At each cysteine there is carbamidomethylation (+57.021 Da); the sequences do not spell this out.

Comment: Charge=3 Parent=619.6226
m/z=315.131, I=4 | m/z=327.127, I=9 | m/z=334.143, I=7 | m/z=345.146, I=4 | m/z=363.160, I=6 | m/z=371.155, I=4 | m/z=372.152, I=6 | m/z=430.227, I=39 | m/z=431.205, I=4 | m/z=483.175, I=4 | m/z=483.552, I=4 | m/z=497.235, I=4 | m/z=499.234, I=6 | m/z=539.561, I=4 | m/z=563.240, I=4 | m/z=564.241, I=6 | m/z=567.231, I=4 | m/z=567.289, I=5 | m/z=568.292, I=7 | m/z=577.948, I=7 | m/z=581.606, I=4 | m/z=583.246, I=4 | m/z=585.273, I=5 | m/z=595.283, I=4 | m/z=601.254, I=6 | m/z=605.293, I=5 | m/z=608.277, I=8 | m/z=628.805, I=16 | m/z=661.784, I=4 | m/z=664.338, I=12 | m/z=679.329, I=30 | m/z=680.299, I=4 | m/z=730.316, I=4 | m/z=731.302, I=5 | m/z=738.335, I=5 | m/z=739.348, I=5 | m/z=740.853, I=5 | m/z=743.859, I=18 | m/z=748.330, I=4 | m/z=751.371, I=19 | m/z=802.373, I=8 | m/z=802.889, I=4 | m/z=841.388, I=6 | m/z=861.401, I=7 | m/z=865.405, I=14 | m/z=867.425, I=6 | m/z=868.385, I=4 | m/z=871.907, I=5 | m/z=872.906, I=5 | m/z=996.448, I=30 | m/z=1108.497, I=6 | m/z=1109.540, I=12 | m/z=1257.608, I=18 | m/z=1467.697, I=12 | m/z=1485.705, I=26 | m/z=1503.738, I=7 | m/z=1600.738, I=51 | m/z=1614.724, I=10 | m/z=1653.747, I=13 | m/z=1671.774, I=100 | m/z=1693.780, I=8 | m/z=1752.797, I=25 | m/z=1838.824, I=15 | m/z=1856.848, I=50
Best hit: NAAN[Deamidated]GATFLMNSPHPADK, probability 0.90
Modifications: deamidation on N4; Calculated monoisotopic mass: 1855.8523 Da; Matched intensity: 65%; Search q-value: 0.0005; Protein: Pyruvate flavodoxin/ferredoxin oxidoreductase domain protein (Amuc_0799, B2UQ98); Neutral mass: 1855.846 Da
Identified fragments:
internal-AAN[Deamidated]G 315.131
b4 372.152
y4 430.227
b6-NH3 483.175
y5 567.289
y17^3+ 581.606
b7-H2O 583.246
b7 601.254
y11^2+ 628.805
y6 664.338
y12^2+ 679.329
b8-H2O 730.316
b8-NH3 731.302
b8 748.330
y7 751.371
b9 861.401
y8 865.405
y17^2+ 871.907
y9 996.448
y10 1109.540
y14-H2O 1467.697
y14 1485.705
y15 1600.738
y16-H2O 1653.747
y16 1671.774
prec 1856.848

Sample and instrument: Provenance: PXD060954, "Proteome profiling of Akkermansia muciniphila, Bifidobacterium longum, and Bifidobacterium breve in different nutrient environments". Source species: Akkermansia muciniphila ATCC BAA-835. Conditions of this sample: strain: ATCC BAA-835; treatment: monoculture; medium: BHI base medium; material: cell pellet; time: 24 h. Enzyme used for proteolysis: trypsin. Source instrument: timsTOF Pro.